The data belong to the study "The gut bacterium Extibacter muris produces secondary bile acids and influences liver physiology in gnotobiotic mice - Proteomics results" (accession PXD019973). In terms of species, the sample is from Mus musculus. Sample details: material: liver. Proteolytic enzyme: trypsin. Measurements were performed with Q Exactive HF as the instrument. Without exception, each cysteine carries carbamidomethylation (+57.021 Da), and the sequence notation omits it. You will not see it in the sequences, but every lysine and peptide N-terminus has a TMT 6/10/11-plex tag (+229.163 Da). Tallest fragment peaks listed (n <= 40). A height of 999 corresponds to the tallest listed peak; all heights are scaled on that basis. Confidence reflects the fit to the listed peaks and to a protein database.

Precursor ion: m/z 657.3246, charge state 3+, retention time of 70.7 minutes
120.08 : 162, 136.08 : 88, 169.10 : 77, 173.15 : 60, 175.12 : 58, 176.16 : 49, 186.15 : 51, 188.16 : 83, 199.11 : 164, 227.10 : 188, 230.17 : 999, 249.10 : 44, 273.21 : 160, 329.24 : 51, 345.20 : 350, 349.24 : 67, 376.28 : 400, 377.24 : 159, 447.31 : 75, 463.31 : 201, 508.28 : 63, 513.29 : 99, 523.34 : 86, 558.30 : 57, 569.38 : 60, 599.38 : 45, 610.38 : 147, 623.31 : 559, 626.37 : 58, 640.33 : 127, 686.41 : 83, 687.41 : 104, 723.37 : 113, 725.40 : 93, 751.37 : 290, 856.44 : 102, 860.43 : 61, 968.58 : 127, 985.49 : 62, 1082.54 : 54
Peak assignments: [(120.08, "immonium F"), (199.11, "internal-PE-CO"), (227.10, "internal-PE"), (230.17, "intact tag"), (349.24, "a1"), (376.28, "y1"), (377.24, "b1"), (463.31, "y2"), (508.28, "b2"), (610.38, "y3"), (623.31, "b3"), (723.37, "a4"), (725.40, "y4"), (751.37, "b4"), (856.44, "y5"), (985.49, "prec++"), (1082.54, "y7")]
Leading candidate: FMDQHPEMDFSK (near certain)
PTMs: only the fixed ones
Molecular formula: C82[13C]8H134N18[15N]2O25S2
Monoisotopic mass: 1968.9480 Da
From protein: Nuclear migration protein nudC (Nudc, O35685)
Measured neutral mass: 1968.952 Da
Order not fixed by the main ion series: P6-E7